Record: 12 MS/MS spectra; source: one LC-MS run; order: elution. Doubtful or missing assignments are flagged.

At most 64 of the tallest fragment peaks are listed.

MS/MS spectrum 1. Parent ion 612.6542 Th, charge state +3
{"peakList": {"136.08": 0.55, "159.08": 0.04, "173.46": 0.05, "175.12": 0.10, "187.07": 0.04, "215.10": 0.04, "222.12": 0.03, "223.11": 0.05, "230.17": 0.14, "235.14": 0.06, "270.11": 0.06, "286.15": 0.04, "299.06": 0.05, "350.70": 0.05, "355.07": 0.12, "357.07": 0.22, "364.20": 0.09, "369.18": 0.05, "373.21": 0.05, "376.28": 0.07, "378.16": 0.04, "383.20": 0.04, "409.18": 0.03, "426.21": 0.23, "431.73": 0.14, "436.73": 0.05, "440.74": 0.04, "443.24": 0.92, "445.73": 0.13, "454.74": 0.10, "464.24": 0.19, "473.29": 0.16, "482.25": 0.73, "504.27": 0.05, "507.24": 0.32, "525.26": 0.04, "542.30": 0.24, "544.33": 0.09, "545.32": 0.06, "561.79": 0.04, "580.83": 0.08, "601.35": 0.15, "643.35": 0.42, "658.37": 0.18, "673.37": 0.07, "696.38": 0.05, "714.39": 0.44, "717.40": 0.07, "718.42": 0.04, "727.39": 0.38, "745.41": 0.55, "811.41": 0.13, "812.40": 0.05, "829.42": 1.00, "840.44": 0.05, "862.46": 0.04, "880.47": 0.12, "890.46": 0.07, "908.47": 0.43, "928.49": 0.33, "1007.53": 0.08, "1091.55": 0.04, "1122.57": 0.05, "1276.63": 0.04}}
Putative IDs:
  K[TMT6plex]DAGGSYVDATVPGNR - 0.99
Calculated monoisotopic mass: 1834.9376 Da
Fragment ions: 136.08 = imm(Y); 159.08 = internal DA-CO; 175.12 = y1; 187.07 = internal DA; 215.10 = internal VD; 222.12 = y4++; 230.17 = cleaved tag; 364.20 = b6-H2O++; 373.21 = b6++; 378.16 = internal YVD; 426.21 = y4-NH3; 443.24 = y4; 445.73 = b7-H2O++; 454.74 = b7++; 473.29 = b2; 504.27 = b8++; 542.30 = y5; 544.33 = b3; 561.79 = b9++; 601.35 = b4; 643.35 = y6; 658.37 = b5; 696.38 = y7-H2O; 714.39 = y7; 727.39 = b6-H2O; 745.41 = b6; 811.41 = y8-H2O; 812.40 = y8-NH3; 829.42 = y8; 880.47 = a7; 890.46 = b7-H2O; 908.47 = b7; 928.49 = y9; 1007.53 = b8; 1091.55 = y10; 1122.57 = b9; 1276.63 = b11-H2O

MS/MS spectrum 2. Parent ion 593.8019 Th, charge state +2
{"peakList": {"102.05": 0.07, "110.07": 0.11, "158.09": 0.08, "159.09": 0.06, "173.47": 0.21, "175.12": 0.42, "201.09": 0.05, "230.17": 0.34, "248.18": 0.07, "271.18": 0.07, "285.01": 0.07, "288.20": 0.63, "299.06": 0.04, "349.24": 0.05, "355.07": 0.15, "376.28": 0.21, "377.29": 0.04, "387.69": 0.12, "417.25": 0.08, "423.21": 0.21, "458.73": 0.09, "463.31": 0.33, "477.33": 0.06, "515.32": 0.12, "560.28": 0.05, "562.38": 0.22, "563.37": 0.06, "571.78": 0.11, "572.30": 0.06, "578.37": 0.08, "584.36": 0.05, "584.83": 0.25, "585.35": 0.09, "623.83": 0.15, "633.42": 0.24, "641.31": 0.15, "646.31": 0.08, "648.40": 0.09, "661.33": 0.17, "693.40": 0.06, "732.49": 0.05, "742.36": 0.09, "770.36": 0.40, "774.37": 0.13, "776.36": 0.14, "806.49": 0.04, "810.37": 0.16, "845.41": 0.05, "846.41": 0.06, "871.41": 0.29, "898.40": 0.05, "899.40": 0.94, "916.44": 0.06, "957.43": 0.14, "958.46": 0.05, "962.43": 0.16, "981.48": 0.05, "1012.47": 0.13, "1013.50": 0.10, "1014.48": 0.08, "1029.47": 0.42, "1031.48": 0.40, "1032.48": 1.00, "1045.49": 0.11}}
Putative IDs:
  [TMT6plex]-FTM[Dioxidation]EEIR - 0.85
Calculated monoisotopic mass: 1185.5903 Da
Fragment ions: 102.05 = imm(E); 158.09 = y1-NH3; 175.12 = y1; 230.17 = cleaved tag; 271.18 = y2-NH3; 288.20 = y2; 349.24 = a1; 417.25 = y3; 742.36 = a4; 770.36 = b4; 810.37 = y6; 871.41 = a5; 899.40 = b5

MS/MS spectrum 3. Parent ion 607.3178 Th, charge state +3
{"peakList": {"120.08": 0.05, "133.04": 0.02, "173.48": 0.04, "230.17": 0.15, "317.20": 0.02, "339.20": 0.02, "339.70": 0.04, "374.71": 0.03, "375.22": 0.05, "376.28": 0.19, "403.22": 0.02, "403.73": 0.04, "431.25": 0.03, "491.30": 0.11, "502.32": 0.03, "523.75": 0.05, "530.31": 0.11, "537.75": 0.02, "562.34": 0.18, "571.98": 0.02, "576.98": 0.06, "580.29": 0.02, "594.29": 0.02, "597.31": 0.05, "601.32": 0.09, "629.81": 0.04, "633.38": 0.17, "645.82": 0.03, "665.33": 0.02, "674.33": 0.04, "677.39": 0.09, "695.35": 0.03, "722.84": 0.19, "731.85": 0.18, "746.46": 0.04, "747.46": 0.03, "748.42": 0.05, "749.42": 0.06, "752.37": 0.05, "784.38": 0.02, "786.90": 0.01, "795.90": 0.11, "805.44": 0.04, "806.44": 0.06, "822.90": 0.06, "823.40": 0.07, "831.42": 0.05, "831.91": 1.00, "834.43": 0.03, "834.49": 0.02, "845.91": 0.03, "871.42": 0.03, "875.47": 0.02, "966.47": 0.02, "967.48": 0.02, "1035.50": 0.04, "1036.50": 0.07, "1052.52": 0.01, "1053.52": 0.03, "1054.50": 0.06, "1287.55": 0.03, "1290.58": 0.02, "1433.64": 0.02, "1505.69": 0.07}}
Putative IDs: unassigned

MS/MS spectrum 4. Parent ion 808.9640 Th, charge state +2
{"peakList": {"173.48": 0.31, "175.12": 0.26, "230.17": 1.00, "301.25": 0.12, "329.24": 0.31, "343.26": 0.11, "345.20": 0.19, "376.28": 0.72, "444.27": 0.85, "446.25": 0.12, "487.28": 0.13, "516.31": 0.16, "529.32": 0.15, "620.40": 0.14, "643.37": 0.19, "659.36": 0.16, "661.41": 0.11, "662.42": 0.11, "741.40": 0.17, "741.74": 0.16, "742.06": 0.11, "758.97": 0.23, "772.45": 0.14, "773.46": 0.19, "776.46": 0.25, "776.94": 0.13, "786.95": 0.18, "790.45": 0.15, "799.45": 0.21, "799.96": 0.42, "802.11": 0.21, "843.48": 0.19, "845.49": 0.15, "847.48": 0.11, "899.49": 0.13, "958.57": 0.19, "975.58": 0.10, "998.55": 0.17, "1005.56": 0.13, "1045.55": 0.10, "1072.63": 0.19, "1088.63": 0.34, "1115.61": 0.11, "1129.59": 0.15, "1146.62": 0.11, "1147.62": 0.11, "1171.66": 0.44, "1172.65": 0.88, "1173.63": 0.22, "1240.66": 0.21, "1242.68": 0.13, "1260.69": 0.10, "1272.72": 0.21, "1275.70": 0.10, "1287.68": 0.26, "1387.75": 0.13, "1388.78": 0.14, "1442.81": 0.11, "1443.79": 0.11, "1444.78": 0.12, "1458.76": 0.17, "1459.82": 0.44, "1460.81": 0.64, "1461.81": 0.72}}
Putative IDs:
  [TMT6plex]-DTVNIASGQTLLR - 0.99
Calculated monoisotopic mass: 1615.9096 Da | Peptide ends: one end was not made by the enzyme
Fragment ions: 175.12 = y1; 230.17 = cleaved tag; 345.20 = b1; 446.25 = b2; 659.36 = b4; 772.45 = b5; 799.96 = p-H2O++; 843.48 = b6; 845.49 = y8; 958.57 = y9; 1072.63 = y10; 1115.61 = b9; 1171.66 = y11; 1272.72 = y12; 1442.81 = b12

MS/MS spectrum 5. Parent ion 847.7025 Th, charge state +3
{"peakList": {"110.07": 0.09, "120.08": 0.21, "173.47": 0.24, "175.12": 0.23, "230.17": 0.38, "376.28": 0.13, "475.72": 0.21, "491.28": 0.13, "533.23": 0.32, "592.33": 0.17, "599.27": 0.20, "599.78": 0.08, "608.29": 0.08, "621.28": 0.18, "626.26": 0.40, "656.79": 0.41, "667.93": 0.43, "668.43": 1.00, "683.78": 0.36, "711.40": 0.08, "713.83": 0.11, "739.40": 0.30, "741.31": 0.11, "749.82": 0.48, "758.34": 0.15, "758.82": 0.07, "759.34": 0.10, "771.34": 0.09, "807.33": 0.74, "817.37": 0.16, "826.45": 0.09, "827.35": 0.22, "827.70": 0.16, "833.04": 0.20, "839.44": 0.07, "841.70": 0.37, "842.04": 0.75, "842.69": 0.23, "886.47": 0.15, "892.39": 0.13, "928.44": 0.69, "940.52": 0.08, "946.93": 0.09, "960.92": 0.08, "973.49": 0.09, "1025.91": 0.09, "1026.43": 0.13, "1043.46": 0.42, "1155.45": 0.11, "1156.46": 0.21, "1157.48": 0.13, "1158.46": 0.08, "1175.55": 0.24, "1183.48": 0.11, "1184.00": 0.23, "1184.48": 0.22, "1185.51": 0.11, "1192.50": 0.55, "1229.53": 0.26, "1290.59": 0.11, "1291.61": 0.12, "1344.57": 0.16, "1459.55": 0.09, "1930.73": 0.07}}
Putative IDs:
  [TMT6plex]-GGFTFFSSDDADDAVHC[Carbamidomethyl]QGTR + a sodium ion in place of a proton (+21.982 Da) (site open) - 0.90
Fragment ions: 110.07 = imm(H); 120.08 = imm(F); 175.12 = y1; 230.17 = cleaved tag; 491.28 = b3; 592.33 = b4; 621.28 = y5; 626.26 = y11++; 683.78 = y12++; 711.40 = a5; 739.40 = b5; 741.31 = y6-NH3; 758.34 = y6; 841.70 = p-H2O+++; 842.04 = p-NH3+++; 886.47 = b6; 928.44 = y8; 960.92 = b16++; 973.49 = b7; 1025.91 = y18++; 1043.46 = y9; 1175.55 = b9; 1184.00 = b20++; 1290.59 = b10

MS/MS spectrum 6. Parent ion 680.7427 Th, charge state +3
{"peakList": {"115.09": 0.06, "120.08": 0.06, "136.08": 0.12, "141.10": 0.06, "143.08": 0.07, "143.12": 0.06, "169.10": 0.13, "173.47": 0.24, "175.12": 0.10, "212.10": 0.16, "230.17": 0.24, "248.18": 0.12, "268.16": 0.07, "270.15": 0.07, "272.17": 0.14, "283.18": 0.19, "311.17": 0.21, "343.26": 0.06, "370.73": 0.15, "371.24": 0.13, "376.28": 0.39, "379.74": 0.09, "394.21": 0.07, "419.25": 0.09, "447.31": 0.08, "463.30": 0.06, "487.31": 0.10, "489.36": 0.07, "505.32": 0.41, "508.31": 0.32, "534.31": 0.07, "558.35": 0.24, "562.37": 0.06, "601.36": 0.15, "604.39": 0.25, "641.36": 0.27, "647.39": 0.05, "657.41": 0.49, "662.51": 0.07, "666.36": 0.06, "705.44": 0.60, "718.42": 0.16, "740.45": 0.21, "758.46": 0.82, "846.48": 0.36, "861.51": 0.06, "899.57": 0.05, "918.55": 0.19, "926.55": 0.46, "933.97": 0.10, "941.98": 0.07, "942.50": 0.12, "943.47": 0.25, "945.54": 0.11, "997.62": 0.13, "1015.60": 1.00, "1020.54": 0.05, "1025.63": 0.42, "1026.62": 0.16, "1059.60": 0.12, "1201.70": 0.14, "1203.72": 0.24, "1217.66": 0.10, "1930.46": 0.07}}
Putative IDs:
  [TMT6plex]-VSAAVTPAVPGGVTVEK[TMT6plex] - 0.99
Calculated monoisotopic mass: 2039.2032 Da | Peptide ends: one end was not made by the enzyme
Fragment ions: 115.09 = internal AA-CO; 141.10 = internal PA-CO; 143.08 = internal AA; 169.10 = internal PA; 212.10 = internal PGG; 230.17 = cleaved tag; 268.16 = internal PAV; 270.15 = internal TPA; 311.17 = internal VPGG; 376.28 = y1; 487.31 = b3; 505.32 = y2; 508.31 = y8++; 558.35 = b4; 604.39 = y3; 657.41 = b5; 705.44 = y4; 740.45 = b6-H2O; 758.46 = b6; 918.55 = y7; 926.55 = b8; 1015.60 = y8; 1025.63 = b9

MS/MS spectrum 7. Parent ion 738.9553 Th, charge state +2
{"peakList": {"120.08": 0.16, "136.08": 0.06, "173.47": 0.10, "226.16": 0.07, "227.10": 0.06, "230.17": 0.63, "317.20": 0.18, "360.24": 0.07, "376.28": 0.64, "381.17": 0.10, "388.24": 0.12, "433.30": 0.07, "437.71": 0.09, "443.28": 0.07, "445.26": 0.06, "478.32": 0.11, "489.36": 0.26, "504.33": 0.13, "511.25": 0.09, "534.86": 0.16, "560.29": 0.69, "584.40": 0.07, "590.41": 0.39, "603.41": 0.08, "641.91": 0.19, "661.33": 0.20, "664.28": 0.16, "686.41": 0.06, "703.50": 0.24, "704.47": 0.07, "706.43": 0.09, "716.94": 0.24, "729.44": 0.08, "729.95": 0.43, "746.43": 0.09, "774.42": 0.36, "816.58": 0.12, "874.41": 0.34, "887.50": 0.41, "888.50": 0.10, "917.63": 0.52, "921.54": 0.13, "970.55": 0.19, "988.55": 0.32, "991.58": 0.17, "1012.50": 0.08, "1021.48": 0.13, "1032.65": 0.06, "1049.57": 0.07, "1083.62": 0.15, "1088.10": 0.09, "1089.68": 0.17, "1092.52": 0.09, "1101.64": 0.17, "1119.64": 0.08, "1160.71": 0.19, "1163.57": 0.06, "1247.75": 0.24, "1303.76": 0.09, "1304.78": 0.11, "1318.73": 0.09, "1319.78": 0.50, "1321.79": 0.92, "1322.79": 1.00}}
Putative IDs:
  [TMT6plex]-SAGDTLLTIK[TMT6plex] - 0.99
Calculated monoisotopic mass: 1475.8965 Da | Peptide ends: one end was not made by the enzyme
Fragment ions: 230.17 = cleaved tag; 317.20 = b1; 360.24 = a2; 376.28 = y1; 388.24 = b2; 445.26 = b3; 489.36 = y2; 560.29 = b4; 590.41 = y3; 661.33 = b5; 703.50 = y4; 729.95 = p-H2O++; 746.43 = a6; 774.42 = b6; 816.58 = y5; 887.50 = b7; 917.63 = y6; 970.55 = b8-H2O; 988.55 = b8; 1032.65 = y7; 1083.62 = b9-H2O; 1089.68 = y8; 1101.64 = b9; 1160.71 = y9

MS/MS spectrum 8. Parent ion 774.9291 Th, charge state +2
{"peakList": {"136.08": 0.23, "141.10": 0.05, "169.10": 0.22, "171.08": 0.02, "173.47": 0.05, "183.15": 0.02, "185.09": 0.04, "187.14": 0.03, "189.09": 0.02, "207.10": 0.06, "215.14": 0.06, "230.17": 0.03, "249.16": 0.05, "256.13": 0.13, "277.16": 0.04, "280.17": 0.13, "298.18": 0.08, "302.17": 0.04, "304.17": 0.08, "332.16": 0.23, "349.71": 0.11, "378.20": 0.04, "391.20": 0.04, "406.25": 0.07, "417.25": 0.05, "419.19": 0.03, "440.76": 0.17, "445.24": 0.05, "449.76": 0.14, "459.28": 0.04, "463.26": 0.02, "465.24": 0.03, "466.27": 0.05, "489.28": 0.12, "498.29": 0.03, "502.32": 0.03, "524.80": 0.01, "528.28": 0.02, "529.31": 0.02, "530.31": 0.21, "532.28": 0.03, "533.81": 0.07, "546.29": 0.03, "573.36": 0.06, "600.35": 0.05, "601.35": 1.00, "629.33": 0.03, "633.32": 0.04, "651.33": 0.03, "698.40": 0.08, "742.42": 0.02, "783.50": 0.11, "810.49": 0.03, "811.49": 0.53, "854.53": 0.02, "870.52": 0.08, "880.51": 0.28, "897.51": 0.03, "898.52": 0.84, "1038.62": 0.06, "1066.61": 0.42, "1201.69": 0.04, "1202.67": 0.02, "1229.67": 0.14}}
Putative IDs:
  [TMT6plex]-AGTAAPISPAYLTS - 0.99
Calculated monoisotopic mass: 1547.8398 Da | Peptide ends: one end was not made by the enzyme
Fragment ions: 136.08 = imm(Y); 141.10 = internal AP-CO; 169.10 = internal AP; 185.09 = internal SP; 187.14 = internal LT-CO; 189.09 = y2-H2O; 207.10 = y2; 215.14 = internal LT; 230.17 = cleaved tag; 249.16 = internal YL-CO; 256.13 = internal SPA; 277.16 = internal YL; 280.17 = internal PIS-H2O; 298.18 = internal PIS; 302.17 = y3-H2O; 332.16 = internal PAY; 378.20 = internal YLT; 419.19 = internal SPAY; 445.24 = internal PAYL; 459.28 = b3; 465.24 = y4-H2O; 466.27 = internal PISPA; 502.32 = a4; 530.31 = b4; 546.29 = internal PAYLT; 573.36 = a5; 601.35 = b5; 629.33 = internal PISPAY; 633.32 = y6-H2O; 651.33 = y6; 698.40 = b6; 783.50 = a7; 811.49 = b7; 870.52 = a8; 880.51 = b8-H2O; 898.52 = b8; 1038.62 = a10; 1066.61 = b10; 1201.69 = a11; 1229.67 = b11

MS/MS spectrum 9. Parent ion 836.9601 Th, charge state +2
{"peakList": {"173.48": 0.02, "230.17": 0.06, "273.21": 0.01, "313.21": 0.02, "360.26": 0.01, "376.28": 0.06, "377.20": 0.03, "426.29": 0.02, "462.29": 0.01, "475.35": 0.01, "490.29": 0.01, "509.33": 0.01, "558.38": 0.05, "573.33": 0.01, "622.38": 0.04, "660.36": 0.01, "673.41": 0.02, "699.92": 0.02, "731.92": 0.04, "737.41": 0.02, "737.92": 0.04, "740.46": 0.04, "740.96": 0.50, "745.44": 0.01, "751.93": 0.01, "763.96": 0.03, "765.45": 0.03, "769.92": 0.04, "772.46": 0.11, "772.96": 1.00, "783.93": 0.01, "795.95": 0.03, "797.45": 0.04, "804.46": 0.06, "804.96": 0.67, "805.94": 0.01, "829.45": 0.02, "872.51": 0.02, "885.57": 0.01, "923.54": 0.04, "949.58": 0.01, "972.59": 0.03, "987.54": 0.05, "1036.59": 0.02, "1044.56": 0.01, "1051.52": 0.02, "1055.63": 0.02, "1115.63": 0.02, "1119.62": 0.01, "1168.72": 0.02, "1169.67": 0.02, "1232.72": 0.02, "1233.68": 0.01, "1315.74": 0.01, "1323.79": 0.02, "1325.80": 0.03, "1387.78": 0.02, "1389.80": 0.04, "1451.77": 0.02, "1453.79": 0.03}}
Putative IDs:
  [TMT6plex]-M[Dioxidation]LMSIVDM[Oxidation]VK[TMT6plex] - 0.30
  [TMT6plex]-MLM[Dioxidation]SIVDM[Oxidation]VK[TMT6plex] - 0.10
Fragment ions (first sequence): 230.17 = cleaved tag; 376.28 = y1; 475.35 = y2; 558.38 = y3-CH4SO; 622.38 = y3; 673.41 = y4-CH4SO; 737.41 = y4; 804.96 = p-CH4SO++; 885.57 = y6-CH4SO; 949.58 = y6; 972.59 = y7-CH4SO; 1036.59 = y7; 1051.52 = b7

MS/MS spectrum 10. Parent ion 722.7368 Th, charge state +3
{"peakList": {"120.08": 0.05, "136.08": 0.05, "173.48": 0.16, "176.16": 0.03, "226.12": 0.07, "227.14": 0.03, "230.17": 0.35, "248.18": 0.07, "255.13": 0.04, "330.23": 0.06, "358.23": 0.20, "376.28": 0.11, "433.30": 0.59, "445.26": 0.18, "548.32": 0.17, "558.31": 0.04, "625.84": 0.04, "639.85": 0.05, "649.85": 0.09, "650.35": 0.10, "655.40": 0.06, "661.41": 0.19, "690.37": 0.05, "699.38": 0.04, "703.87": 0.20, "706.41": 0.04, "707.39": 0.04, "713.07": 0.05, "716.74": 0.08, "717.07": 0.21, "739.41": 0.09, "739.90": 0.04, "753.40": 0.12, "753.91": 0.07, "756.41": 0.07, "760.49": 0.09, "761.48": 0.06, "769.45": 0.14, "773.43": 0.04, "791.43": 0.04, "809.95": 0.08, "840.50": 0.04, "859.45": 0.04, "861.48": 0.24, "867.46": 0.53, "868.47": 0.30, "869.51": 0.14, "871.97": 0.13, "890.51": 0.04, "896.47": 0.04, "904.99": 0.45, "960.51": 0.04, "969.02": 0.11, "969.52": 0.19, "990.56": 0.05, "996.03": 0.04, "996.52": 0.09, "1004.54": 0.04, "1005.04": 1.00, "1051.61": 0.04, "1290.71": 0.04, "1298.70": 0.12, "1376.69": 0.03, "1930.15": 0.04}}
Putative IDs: no peptide assigned

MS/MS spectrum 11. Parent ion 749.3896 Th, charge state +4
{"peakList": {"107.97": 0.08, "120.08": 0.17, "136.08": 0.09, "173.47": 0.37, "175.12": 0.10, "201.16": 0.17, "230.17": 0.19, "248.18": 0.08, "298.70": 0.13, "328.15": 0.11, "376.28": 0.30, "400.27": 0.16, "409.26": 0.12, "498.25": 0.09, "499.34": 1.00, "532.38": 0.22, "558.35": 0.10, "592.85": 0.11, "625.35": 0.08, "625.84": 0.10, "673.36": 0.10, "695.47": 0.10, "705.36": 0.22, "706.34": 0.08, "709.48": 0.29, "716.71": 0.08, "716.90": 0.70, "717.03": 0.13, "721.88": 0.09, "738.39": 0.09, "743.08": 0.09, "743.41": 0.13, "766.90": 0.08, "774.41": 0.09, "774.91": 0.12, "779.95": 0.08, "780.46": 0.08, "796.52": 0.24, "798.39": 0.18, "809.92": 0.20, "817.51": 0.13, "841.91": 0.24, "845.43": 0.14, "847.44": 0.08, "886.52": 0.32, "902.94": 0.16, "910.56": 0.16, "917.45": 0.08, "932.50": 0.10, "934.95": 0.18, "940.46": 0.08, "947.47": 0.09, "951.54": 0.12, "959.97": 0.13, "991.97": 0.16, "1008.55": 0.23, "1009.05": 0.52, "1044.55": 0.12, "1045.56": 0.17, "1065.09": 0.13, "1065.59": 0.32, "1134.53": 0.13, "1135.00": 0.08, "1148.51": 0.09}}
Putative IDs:
  [TMT6plex]-GLVPLSNTNGESWC[Carbamidomethyl]M[Oxidation]GLDGLDK[TMT6plex]R via the M+1 peak - 0.98
Calculated monoisotopic mass: 2992.5152 Da
Fragment ions: 175.12 = y1; 230.17 = cleaved tag; 400.27 = b2; 409.26 = y5++; 499.34 = b3; 532.38 = y2; 625.35 = y9++; 673.36 = y10-CH4SO++; 705.36 = y10++; 709.48 = b5; 796.52 = b6; 798.39 = y11++; 809.92 = y12-CH4SO++; 817.51 = y5; 841.91 = y12++; 902.94 = y14-CH4SO++; 910.56 = b7; 934.95 = y14++; 959.97 = y15-CH4SO++; 991.97 = y15++; 1134.53 = y18-NH3++

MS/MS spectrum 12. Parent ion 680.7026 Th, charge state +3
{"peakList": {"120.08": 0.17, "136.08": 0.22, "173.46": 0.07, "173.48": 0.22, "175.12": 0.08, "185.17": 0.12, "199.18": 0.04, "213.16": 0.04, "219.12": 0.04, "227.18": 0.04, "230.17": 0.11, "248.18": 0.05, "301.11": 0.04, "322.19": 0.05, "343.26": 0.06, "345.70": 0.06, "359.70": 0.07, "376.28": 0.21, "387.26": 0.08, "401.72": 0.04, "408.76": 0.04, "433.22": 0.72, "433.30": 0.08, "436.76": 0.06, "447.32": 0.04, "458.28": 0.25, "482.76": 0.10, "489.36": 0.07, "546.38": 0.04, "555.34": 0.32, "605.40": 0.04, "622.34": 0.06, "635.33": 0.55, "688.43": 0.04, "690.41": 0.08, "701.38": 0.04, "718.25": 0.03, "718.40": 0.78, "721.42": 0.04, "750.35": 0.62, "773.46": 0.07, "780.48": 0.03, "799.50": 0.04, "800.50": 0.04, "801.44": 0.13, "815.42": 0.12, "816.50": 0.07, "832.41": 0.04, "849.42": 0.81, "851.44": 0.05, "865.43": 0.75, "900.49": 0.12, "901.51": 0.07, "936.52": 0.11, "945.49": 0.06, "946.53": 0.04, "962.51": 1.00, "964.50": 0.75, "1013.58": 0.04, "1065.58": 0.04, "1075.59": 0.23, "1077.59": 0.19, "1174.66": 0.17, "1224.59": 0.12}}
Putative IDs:
  [TMT6plex]-IDPYM[Oxidation]VILVN[Deamidated]GQQFR via the M+1 peak - 0.90
Calculated monoisotopic mass: 2038.0760 Da
Fragment ions: 120.08 = imm(F); 136.08 = imm(Y); 175.12 = y1; 185.17 = internal VI-CO; 199.18 = internal IL-CO; 213.16 = internal VI; 227.18 = internal IL; 230.17 = cleaved tag; 301.11 = internal N[Deamidated]GQ; 322.19 = y2; 343.26 = b1; 433.22 = y3-NH3; 458.28 = b2; 555.34 = b3; 635.33 = y5; 690.41 = a4; 718.40 = b4; 750.35 = y6; 801.44 = b5-CH4SO; 849.42 = y7; 865.43 = b5; 962.51 = y8; 964.50 = b6; 1075.59 = y9; 1077.59 = b7; 1174.66 = y10

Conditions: Sampled organism(s): Chlamydomonas reinhardtii. Protein cleavage by trypsin. Instrument = Orbitrap Fusion; fragmentation = HCD.